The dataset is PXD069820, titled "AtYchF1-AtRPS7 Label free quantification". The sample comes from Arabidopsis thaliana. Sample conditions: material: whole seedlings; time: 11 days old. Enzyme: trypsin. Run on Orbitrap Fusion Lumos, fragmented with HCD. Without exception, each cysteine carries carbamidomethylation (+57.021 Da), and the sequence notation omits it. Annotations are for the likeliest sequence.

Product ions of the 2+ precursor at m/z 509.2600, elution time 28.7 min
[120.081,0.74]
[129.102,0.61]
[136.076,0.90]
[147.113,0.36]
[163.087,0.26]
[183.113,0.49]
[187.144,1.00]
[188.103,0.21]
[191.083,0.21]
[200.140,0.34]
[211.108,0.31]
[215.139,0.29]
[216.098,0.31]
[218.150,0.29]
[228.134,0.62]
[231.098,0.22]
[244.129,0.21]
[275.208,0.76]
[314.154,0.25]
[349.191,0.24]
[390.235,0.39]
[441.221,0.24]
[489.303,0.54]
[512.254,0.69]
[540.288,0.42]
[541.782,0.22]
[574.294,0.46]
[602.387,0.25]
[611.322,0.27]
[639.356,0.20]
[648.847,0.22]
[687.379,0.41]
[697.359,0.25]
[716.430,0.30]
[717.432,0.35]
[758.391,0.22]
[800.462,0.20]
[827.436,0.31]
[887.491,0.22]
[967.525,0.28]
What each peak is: y3 +HER = 441.221, y4 +V = 540.288, y5 +V = 639.356, y7 +ST = 827.436, b1 +[Carbamyl]-F = 191.083, a1 = 163.087, Imm-F = 120.081
Proposed sequence: [Carbamyl]-FSTVVHER [toss-up]